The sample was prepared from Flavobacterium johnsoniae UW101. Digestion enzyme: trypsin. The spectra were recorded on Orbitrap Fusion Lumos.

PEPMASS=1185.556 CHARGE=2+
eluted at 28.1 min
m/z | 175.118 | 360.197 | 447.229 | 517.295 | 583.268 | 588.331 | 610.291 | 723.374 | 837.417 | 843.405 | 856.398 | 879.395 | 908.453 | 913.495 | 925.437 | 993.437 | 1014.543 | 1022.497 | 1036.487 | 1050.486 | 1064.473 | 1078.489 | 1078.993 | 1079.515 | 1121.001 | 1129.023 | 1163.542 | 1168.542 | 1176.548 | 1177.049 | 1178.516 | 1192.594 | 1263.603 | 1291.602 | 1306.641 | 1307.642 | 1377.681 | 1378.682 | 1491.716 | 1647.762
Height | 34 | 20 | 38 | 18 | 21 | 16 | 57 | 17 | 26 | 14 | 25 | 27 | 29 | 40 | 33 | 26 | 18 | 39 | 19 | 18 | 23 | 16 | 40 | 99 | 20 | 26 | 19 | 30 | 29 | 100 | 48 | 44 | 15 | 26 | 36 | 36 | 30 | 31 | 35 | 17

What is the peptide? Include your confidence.
LTGSYYH[+57.0215]NANLGNANIYSANR - 0.90

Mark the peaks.
y1 = 175.118; y3 = 360.197; y4 = 447.229; y5 = 610.291; y6 = 723.374; y7 = 837.417; y15++ = 843.405; b7 = 879.395; y8 = 908.453; b8 = 993.437; y9 = 1022.497; b9 = 1064.473; y19++ = 1078.489; y19++ 13C = 1078.993; y10 = 1079.515; y20++ = 1129.023; prec-H2O++ = 1176.548; prec-NH3++ = 1177.049; b10 = 1178.516; y11 = 1192.594; a11 = 1263.603; b11 = 1291.602; y12 = 1306.641; y12 13C = 1307.642; y13 = 1377.681; y13 13C = 1378.682; y14 = 1491.716

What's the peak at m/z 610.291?
Assignment for m/z 610.291: y5, i.e. the last 5 residues (YSANR), charge 1+.